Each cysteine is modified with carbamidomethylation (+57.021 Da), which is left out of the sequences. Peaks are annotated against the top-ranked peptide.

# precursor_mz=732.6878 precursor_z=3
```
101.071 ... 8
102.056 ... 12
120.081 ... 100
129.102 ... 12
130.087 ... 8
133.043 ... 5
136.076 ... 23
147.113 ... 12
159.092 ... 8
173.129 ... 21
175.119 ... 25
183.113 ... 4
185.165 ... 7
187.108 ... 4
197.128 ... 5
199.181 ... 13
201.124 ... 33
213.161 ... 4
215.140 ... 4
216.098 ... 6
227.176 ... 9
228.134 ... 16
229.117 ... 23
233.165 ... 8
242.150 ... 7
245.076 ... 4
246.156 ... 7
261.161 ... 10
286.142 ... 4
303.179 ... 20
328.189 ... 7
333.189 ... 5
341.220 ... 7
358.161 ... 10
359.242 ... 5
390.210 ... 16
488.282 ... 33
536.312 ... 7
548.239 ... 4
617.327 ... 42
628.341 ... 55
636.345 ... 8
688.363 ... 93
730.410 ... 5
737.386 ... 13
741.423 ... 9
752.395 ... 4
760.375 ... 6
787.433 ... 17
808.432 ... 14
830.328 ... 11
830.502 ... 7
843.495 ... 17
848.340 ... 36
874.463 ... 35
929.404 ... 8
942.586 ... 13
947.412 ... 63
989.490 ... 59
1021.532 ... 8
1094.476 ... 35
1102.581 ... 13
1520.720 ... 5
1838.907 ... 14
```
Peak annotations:
y(1) 175.119
y(2) 246.156
y(3) 359.242
y(4) 488.282
y(5) 617.327
y(6) 688.363
y(7) 787.433
y(8) 874.463
y(9) 989.490
y(10) 1102.581
b(7) 848.340
b(8) 947.412
b(9) 1094.476
b(7)-H2O 830.328
b(8)-H2O 929.404
SV internal 187.108
EV-CO internal 201.124
EV internal 229.117
FI-CO internal 233.165
FI internal 261.161
imm(E) 102.056
imm(F) 120.081
imm(Y) 136.076
Call: SHYETTEVFIDSVAEELAR (prob. 99%)
Modifications: none; Calculated monoisotopic mass: 2195.0382 Da; Share of listed intensity explained: 63%; Bonds covered: 12 of 18; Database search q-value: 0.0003; Organism: Trypanosoma brucei; Precursor neutral mass: 2195.042 Da

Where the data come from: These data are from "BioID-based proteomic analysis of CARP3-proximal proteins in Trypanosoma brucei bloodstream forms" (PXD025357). Sample from Trypanosoma brucei. Sample conditions: material: cells; time: bloodstream form. Proteolysis: trypsin. Tandem mass spectra were obtained on Q Exactive. The peak lists were processed by MaxQuant, which moves fragments of known charge to their 1+ m/z.